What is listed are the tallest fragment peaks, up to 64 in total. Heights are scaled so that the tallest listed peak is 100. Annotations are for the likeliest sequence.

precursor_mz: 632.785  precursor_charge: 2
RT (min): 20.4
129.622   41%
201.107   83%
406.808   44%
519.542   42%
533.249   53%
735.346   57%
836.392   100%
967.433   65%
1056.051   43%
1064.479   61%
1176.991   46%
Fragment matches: 735.346 is y5+, 836.392 is y6+ +T, 967.433 is y7+ +M, 1064.479 is y8+ +P
Hits:
1) AEPMTYAYYR: high
Modifications: none | Calculated mass: 1263.5594 Da | Cleavages seen: 4 of 9 | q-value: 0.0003 | Protein match: Flavin reductase (CPZ25_006010, A0A4P9C682) | Stretches of unproven order: A1-E2, Y6-R10

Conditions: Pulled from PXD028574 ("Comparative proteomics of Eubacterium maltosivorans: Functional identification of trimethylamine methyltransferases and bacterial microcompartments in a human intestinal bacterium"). The sample derives from Eubacterium maltosivorans. The sample: material: cells; medium: basal medium with 2.5 g/L peptone and 2.5 g/L yeast extract; treatment: carnitine; dose: 20 mM; time: late exponential phase. The peptides come from proteins digested with trypsin. Instrument: Orbitrap Exploris 480 (fragmentation by HCD).